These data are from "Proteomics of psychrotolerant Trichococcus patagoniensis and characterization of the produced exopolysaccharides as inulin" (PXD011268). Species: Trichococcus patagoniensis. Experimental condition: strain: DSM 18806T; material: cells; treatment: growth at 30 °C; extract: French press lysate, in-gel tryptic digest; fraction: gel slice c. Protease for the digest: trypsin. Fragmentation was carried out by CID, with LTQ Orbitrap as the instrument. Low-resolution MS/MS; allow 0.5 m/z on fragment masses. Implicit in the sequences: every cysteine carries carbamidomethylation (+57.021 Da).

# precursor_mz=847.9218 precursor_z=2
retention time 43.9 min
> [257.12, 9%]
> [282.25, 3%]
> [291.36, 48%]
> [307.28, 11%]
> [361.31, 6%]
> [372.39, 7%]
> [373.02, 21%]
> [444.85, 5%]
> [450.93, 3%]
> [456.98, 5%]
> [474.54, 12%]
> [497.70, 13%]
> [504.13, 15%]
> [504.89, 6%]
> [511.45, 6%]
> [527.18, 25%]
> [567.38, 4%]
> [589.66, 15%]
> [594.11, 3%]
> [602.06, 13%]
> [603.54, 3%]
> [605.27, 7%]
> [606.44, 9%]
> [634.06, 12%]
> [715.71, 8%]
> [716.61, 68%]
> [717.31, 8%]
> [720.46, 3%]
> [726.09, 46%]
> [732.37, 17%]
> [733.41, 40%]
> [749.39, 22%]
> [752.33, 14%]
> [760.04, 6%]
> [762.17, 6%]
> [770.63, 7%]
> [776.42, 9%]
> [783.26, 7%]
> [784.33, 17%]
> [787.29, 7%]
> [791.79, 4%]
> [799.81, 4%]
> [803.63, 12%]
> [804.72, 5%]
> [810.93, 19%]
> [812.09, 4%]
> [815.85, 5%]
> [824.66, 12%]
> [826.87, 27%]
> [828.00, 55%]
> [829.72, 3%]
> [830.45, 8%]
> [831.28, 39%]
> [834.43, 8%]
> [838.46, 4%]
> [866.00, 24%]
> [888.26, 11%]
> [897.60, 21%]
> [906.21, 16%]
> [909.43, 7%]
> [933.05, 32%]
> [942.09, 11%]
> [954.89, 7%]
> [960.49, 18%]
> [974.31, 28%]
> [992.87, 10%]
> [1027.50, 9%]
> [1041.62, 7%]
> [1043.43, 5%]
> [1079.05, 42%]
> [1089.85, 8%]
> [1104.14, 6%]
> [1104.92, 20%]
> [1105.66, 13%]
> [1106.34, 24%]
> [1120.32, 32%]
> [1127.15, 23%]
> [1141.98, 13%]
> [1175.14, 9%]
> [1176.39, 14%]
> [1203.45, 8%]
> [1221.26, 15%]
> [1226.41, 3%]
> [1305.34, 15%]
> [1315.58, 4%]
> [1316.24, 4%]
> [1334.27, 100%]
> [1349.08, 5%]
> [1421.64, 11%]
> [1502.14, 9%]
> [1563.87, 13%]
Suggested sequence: MLEM(ox)TIEELDLSVR
Chance of being right: 60%
Alternative assignments: M(ox)LEMTIEELDLSVR [35%]
Source protein: DNA-directed RNA polymerase subunit alpha (rpoA, A0A2T5IP77)
Position in protein: 248-261
Neutral mass: 1693.829 Da
Interpreted peaks for the leading candidate: 361.31 (y3); 594.11 (a5); 726.09 (y12^2+); 831.28 (y7); 960.49 (y8); 1106.34 (b9); 1203.45 (b10-H2O); 1221.26 (b10); 1334.27 (b11); 1421.64 (b12); 1563.87 (y13)